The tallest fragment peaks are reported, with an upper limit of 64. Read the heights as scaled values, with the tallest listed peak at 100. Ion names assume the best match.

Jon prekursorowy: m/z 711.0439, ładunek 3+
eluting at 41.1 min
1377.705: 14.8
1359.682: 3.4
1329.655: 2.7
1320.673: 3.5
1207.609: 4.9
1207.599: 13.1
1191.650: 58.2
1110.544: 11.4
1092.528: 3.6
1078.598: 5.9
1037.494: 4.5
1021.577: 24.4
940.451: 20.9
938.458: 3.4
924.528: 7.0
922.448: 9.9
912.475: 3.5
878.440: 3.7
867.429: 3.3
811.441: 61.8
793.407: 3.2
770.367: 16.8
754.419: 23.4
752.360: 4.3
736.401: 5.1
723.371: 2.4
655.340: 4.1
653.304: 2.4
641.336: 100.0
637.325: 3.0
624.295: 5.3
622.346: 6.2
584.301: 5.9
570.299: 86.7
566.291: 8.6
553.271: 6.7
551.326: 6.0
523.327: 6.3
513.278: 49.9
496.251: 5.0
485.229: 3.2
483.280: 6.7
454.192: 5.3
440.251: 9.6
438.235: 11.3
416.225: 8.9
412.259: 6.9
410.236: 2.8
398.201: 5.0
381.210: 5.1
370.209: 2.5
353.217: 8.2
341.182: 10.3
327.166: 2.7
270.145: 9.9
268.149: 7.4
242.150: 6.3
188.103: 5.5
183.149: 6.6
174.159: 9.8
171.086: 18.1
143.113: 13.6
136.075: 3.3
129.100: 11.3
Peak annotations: y6 752.36; y10 1191.65; y11 1320.67; y12 1377.71; b3 341.18; b4 440.25; b7 754.42; b8 811.44; b11 2+ 584.30; y12-H2O 1359.68; b7-H2O 736.40; b8-H2O 793.41; b9-H2O 922.45; a4 412.26
ID: KPDVSVQGEQVIVHPVDER 80%; else anything else 20%
Observed mass: 2130.110 Da

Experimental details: For digestion, trypsin was used.